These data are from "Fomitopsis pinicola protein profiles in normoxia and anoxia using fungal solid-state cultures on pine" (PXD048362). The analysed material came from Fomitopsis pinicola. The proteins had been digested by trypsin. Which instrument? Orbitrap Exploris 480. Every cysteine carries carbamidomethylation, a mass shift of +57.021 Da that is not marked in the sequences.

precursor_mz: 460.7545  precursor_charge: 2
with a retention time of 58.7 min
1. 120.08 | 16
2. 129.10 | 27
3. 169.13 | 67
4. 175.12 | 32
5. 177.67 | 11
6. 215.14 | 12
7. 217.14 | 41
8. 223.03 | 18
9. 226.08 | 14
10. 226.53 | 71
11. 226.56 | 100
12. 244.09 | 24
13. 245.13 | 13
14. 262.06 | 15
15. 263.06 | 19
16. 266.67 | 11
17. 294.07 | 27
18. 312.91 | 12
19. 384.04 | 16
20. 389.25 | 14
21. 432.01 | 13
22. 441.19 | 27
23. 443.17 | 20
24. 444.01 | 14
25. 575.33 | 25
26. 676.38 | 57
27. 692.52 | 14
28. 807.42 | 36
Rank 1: IMTWTLR
How sure: very strong
Competing matches: none
Mods: none
Chemical formula: C42H69N11O10S
Calculated monoisotopic mass: 919.4950 Da
Cleavages seen: 5 of 6
Protein: Succinate dehydrogenase [ubiquinone] cytochrome b small subunit (FOMPIDRAFT_1037709, S8FHQ6)
Residues the ladder does not order: T5-L6
Annotation: 175.12 [y1]; 217.14 [a2]; 245.13 [b2]; 389.25 [y3]; 575.33 [y4]; 676.38 [y5]; 807.42 [y6]